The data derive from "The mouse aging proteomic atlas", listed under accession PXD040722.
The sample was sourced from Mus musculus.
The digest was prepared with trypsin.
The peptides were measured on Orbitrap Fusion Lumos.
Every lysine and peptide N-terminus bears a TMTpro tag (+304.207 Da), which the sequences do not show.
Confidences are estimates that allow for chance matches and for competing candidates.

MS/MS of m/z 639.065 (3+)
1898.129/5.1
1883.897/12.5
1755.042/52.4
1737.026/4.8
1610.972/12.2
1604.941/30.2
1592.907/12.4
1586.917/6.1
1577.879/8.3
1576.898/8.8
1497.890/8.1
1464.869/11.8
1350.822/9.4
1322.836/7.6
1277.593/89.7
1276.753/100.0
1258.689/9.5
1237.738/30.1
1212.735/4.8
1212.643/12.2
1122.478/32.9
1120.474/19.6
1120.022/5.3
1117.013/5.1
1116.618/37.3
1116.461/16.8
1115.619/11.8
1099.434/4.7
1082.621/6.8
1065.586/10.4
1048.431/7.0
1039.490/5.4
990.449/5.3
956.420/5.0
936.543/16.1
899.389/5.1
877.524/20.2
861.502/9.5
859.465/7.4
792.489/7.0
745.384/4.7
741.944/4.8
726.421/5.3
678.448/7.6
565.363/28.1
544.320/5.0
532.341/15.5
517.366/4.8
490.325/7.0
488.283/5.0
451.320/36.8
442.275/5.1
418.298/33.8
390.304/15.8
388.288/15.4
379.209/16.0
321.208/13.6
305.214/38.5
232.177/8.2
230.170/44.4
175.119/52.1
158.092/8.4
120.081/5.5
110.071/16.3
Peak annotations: 451.320 = y1 +K; 565.363 = y2 +N; 678.448 = y3 +I; 792.489 = y4 +N; 936.543 = y6 +GS; 1065.586 = y7 +E; 1497.890 = y8 +K; 418.298 = b1 +L; 490.325 = b3++ +KE; 1237.738 = b6 +GSN; 1350.822 = b7 +I; 1464.869 = b8 +N; 390.304 = a1; 1322.836 = a7; 305.214 = whole tag
Plausible peptides:
#1 LKEGSNINK (99%)
PTMs: only the fixed ones | Elemental formula: C66[13C]21H150N16[15N]6O24 | Calculated monoisotopic mass: 1914.1720 Da | Explained intensity: 25% | Cleavages seen: 7 of 8 | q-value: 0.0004 | Residues the ladder does not order: G4-S5